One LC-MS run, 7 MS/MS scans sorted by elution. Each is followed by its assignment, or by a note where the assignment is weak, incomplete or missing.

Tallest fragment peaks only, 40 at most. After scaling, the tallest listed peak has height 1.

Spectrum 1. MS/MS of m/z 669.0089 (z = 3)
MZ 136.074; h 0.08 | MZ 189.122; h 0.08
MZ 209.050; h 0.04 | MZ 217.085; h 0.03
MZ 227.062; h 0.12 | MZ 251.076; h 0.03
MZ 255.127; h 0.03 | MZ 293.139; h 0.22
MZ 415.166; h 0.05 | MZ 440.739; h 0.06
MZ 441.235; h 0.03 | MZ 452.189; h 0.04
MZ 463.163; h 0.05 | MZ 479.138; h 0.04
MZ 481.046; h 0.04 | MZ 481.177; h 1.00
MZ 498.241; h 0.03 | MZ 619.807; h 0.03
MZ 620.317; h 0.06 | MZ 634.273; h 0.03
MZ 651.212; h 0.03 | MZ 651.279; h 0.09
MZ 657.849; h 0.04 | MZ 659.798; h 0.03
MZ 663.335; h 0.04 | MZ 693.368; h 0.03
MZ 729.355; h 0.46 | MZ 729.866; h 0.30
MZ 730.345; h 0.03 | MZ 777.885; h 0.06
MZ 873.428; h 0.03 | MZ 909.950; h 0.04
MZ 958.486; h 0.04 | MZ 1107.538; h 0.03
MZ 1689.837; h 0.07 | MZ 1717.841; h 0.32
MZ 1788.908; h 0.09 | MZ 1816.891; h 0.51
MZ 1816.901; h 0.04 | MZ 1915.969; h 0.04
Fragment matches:
- Imm-Y, 136.07
- y2, 189.12
- y6, 663.34
- b13++, 729.36
- b14++, 777.89
- b7-NH3, 873.43
- b17++, 958.49
- a15, 1689.84
- b15, 1717.84
- a16, 1788.91
- b16, 1816.90
- b17, 1915.97
Likeliest peptide: GYLEDRRPAANVDPYVVA
Chance of being right: 0.75

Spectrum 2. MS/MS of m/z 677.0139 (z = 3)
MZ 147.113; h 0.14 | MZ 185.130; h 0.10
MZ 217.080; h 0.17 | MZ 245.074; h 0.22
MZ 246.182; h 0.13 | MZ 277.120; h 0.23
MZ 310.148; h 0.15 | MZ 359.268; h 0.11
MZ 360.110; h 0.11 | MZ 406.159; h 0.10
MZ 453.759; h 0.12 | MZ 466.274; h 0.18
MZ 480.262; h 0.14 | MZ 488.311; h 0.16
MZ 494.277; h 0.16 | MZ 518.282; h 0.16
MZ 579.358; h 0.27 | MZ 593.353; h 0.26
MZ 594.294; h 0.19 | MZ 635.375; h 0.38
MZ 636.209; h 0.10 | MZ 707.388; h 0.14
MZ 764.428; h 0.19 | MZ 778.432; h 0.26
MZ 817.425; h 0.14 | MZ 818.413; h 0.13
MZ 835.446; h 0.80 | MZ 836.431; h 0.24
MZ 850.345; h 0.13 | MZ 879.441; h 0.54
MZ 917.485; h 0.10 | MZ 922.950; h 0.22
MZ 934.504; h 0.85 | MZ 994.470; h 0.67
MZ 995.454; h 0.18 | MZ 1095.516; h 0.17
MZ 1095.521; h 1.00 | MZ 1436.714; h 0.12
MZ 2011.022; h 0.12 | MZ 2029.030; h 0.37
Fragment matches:
- y1, 147.11
- b2, 185.13
- y2, 246.18
- int(Q(+0.98)F), 277.12
- y3, 359.27
- int(Q(+0.98)FE), 406.16
- y4, 488.31
- b5, 494.28
- b11++, 518.28
- y5, 635.38
- b7, 707.39
- y6, 764.43
- b8, 778.43
- b9-H2O, 817.43
- b9-NH3, 818.41
- b9, 835.45
- y7, 879.44
- b10-NH3, 917.49
- y17++, 922.95
- b10, 934.50
- y8, 994.47
- y9, 1095.52
- y13, 1436.71
- parent, 2029.03
Likeliest peptide: LAATHVNAGVTDDQ(+0.98)FEIVK
Chance of being right: 0.99
Chemical formula: C89H141N23O31

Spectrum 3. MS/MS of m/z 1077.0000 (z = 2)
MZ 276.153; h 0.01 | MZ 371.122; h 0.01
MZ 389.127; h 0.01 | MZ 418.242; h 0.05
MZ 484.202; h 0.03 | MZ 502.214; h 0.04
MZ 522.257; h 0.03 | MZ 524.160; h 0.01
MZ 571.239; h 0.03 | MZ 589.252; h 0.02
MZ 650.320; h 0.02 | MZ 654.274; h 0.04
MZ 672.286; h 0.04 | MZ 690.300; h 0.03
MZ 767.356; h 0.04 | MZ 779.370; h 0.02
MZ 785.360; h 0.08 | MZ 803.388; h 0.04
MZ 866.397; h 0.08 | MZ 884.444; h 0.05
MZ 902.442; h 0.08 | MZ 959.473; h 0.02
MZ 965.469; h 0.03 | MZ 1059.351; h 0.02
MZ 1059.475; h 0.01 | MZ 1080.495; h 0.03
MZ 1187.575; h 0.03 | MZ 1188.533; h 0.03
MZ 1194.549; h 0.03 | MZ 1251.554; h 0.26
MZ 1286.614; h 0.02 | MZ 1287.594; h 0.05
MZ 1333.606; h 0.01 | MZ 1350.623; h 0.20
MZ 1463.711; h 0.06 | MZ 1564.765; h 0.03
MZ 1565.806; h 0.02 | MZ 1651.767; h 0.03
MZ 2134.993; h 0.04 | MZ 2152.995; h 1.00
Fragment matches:
- y2, 276.15
- b4-H2O, 371.12
- b4, 389.13
- b5-H2O, 484.20
- b5, 502.21
- y4, 522.26
- b6-H2O, 571.24
- b6, 589.25
- y5, 650.32
- b7-H2O, 672.29
- b7, 690.30
- y6, 779.37
- b8-H2O, 785.36
- b8, 803.39
- y7, 866.40
- b9-H2O, 884.44
- b9, 902.44
- b10, 959.47
- y8, 965.47
- y9, 1080.50
- b12, 1188.53
- y10, 1194.55
- y11, 1251.55
- b13, 1287.59
- y12-NH3, 1333.61
- y12, 1350.62
- y13, 1463.71
- y14, 1564.77
- y15, 1651.77
- parent, 2153.00
Likeliest peptide: DGSELSTIVGNDVSEQM(+15.99)VQ(+0.98)K
Chance of being right: 0.95
Chemical formula: C87H145N23O38S

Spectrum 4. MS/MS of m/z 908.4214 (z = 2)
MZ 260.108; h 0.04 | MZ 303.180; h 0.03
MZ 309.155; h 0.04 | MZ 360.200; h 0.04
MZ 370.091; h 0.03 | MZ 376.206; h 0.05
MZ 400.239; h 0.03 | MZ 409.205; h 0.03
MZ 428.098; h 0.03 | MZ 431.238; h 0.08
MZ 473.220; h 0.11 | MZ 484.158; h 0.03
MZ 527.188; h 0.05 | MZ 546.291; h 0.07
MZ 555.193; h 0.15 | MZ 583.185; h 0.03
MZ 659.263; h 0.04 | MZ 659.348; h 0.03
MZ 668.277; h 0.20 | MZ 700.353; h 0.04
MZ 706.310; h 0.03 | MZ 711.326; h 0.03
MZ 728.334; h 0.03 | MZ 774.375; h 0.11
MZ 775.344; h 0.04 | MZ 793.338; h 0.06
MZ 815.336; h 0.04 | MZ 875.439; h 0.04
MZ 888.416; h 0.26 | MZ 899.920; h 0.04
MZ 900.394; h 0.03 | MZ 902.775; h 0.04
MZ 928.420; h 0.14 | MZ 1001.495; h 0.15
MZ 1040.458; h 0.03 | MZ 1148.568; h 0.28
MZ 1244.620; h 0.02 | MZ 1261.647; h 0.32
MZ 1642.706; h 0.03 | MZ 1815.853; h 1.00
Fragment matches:
- y3, 303.18
- y4, 360.20
- y5, 431.24
- b4, 484.16
- b5, 555.19
- y7, 659.35
- b6, 668.28
- y8, 774.38
- b7, 815.34
- y9, 888.42
- parent-NH3++, 899.92
- b8, 928.42
- y10, 1001.50
- y11, 1148.57
- y12-NH3, 1244.62
- y12, 1261.65
Likeliest peptide: GKM(+15.99)C(+47.98)ALFINDLDAGAGR
Chance of being right: 0.75

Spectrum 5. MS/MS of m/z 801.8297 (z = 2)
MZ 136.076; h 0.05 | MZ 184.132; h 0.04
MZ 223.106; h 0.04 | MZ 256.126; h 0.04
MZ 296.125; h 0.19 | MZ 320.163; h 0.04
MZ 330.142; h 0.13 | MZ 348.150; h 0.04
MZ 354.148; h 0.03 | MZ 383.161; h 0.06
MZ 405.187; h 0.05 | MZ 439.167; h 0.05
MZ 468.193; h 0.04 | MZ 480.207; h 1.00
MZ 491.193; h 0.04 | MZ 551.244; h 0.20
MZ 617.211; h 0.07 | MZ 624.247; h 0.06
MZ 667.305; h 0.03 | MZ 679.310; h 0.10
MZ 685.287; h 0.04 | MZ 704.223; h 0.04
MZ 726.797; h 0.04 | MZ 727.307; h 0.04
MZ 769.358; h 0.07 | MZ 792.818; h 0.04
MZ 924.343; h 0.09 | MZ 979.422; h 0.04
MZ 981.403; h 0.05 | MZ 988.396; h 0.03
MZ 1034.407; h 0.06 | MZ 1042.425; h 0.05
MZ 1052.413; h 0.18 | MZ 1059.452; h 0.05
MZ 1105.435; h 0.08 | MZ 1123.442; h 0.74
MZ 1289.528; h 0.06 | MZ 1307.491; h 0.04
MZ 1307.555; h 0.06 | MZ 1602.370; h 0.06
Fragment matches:
- Imm-Y, 136.08
- y3, 296.13
- y4, 383.16
- b3, 439.17
- y5, 480.21
- y6, 551.24
- b6, 624.25
- y8, 679.31
- parent-H2O++, 792.82
- b10, 924.34
- y12, 979.42
- b12-H2O, 1034.41
- b12, 1052.41
- b13-CH4SO, 1059.45
- b13-H2O, 1105.44
- b13, 1123.44
- b15-H2O, 1289.53
- b15, 1307.56
Likeliest peptide: M(+15.99)YQGGAGGGEGAAPSYGG
Chance of being right: 0.90
Chemical formula: C66H95N19O26S

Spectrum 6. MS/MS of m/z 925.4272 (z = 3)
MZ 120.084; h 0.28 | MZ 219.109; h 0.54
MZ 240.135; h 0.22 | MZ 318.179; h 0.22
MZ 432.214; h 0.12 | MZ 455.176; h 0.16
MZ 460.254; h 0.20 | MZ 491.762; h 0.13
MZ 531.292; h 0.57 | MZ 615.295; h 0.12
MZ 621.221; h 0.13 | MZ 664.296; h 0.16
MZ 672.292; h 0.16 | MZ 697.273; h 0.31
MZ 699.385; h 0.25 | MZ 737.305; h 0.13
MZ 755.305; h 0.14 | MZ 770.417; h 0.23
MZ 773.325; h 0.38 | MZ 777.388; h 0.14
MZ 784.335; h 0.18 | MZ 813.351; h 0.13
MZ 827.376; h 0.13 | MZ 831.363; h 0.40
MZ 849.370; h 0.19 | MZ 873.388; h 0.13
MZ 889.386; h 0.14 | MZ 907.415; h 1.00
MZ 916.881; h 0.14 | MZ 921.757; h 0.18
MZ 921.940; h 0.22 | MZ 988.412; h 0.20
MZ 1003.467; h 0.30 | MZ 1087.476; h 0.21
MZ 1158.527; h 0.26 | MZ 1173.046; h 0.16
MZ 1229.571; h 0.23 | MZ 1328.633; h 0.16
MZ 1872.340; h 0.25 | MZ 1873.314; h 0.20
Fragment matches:
- b4-H2O, 455.18
- y6, 664.30
- y7, 777.39
- b7-H2O, 784.34
- b8, 873.39
- y8-NH3, 889.39
- b9, 988.41
- y9, 1003.47
- b10, 1087.48
- b11, 1158.53
- b12, 1229.57
- b13, 1328.63
Likeliest peptide: EVEDSELADVAAVSAGNNPEIGQM(+15.99)IAE
Chance of being right: 0.90
Chemical formula: C114H184N30O48S

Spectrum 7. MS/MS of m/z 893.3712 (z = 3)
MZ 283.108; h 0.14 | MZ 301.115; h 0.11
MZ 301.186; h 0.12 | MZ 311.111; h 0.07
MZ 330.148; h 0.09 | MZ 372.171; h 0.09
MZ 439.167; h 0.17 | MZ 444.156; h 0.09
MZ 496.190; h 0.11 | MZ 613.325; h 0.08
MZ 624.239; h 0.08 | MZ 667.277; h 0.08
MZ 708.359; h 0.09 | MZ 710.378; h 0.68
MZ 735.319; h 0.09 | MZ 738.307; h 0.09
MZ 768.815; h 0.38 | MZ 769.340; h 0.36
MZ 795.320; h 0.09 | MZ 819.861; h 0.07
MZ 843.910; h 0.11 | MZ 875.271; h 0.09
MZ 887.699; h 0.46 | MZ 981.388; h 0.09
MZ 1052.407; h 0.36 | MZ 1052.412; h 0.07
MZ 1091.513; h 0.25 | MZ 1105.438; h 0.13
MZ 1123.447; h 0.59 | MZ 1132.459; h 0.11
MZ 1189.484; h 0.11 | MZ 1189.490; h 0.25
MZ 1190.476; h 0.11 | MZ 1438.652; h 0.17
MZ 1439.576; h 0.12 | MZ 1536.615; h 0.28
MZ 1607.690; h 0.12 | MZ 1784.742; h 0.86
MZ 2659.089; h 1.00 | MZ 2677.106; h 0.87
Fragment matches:
- a2, 283.11
- int(GGGE), 301.12
- y3, 301.19
- b2, 311.11
- b3, 439.17
- b4, 496.19
- y7, 613.33
- b6, 624.24
- y8, 710.38
- y16-H2O++, 768.82
- b9, 795.32
- b11, 981.39
- b12, 1052.41
- b13-H2O, 1105.44
- b13, 1123.45
- y12-H2O, 1132.46
- y13-H2O, 1189.49
- y13-NH3, 1190.48
- y15-H2O, 1439.58
- y16-H2O, 1536.62
- y17-H2O, 1607.69
- parent, 2677.11
Likeliest peptide: M(+15.99)YQGGAGGGEGAAPSYGGTDS(+79.97)PPSGAGPK at M+1
Chance of being right: 0.80
Runners-up: M(+15.99)YQGGAGGGEGAAPSYGGT(+79.97)DSPPSGAGPK at M+1 (prob. 0.05)
Localization is not certain.

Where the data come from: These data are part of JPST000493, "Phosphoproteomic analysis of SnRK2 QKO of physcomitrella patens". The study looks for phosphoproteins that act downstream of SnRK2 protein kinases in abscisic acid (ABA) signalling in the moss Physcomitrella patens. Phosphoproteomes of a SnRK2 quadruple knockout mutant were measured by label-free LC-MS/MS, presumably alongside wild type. Phosphopeptide analysis by LC-MS/MS on a TripleTOF 5600; identification with Mascot and label-free quantification with Skyline. Sample conditions: organism: Physcomitrella patens. Protease used: trypsin. The mass spectrometer was TripleTOF 5600.